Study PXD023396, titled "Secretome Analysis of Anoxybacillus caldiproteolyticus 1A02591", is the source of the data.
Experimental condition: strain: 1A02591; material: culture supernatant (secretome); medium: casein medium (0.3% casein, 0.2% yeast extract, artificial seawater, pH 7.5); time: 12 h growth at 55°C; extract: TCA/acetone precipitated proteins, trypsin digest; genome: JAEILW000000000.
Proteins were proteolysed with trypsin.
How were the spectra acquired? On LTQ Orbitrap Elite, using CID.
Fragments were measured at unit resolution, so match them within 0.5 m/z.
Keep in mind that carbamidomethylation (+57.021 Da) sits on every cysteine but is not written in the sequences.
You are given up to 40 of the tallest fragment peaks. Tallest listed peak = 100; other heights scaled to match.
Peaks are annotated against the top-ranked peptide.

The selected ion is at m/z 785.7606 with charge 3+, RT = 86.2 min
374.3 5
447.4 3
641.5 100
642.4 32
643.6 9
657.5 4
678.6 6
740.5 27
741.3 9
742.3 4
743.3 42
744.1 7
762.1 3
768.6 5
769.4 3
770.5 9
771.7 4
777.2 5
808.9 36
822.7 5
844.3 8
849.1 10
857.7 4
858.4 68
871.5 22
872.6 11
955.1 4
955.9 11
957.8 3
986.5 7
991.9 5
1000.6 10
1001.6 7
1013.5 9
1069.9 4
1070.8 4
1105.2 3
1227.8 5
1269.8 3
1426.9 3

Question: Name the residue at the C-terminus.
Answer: Lysine [K].

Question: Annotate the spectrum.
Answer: 641.5 -> y6, 858.4 -> b16++, 743.3 -> b14++, 808.9 -> b15++, 642.4 -> y6 isotope, 740.5 -> y7, 871.5 -> y8, 955.9 -> b18++, 872.6 -> y8 isotope, 1000.6 -> y9, 849.1 -> b16-H2O++, 741.3 -> y7 isotope, 770.5 -> b7, 1001.6 -> y9 isotope, 678.6 -> b13++, 374.3 -> y3, 1227.8 -> b11, 657.5 -> b6, 955.1 -> y18++, 447.4 -> b4

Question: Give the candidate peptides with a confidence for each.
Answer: FALDPILKEEAGAEMVPVAQVK
Assignment confidence: 0.99
Lower-ranked matches: n/a

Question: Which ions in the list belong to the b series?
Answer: b4, b6, b7, b11, b13, b14, b15, b16 and b18.

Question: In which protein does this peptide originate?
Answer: Menaquinol:cytochrome c reductase iron-sulfur subunit (HNR31_001821, A0A7W0BYJ4), residues 35 to 56.

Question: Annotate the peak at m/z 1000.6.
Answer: m/z 1000.6 is y9: the last 9 residues (EMVPVAQVK), charge 1+.

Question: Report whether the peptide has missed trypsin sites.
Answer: Yes, 1; the enzyme did not cut after K8.